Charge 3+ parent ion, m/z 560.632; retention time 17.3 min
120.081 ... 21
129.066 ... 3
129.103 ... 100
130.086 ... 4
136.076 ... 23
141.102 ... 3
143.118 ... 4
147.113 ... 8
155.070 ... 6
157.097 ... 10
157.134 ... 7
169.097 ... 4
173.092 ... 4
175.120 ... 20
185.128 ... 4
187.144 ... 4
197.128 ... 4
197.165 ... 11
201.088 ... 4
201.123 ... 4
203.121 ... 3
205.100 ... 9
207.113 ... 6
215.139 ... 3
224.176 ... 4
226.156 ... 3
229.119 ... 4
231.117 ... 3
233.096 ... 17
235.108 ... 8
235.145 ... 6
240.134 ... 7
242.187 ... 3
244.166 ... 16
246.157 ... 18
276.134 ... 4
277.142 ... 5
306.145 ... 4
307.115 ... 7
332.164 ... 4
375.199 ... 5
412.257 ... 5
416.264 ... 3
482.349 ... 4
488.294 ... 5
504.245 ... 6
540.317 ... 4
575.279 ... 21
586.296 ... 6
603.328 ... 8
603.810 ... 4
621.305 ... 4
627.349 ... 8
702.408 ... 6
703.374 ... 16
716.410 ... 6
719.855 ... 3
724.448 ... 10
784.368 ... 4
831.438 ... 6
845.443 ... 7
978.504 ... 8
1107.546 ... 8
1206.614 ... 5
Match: KITMVEFQKAEEAR (prob. 0.99)
Formula: C73H122N20O23S
Matched intensity: 28%
Cleavages seen: 11 of 13
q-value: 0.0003
Protein match: Band 7 domain-containing protein (NITMOv2_1147, A0A0K2G9F0)
Position in protein: 200-213
Protein's organism: Nitrospira moscoviensis
Neutral mass: 1678.874 Da
Annotated peaks: imm. F (120.08) | y1 (175.12) | b2-H2O (224.18) | b2 (242.19) | y2 (246.16) | internal TMV (332.16) | y3 (375.20) | y4 (504.25) | y5 (575.28) | y10^2 (603.81) | y6 (703.37) | y12^2 (719.86) | y7 (831.44) | y8 (978.50) | y9 (1107.55) | y10 (1206.61)
Likely interfering peptide: RLIVQGGIELDGQKR/3 at m/z 561.33, with b4 (482.35) | y4 (488.29) | y6 (716.41) | b7 (724.45)

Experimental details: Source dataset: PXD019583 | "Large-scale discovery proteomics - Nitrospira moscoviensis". Organism: Nitrospira moscoviensis. Experimental condition: strain: M-1; genome: NZ_CP011801.1; material: cells; medium: NOB mineral salts medium with nitrite; setting: membrane bioreactor, steady state; extract: membrane protein fraction (DDM solubilised). Digest: trypsin. Run on Q Exactive.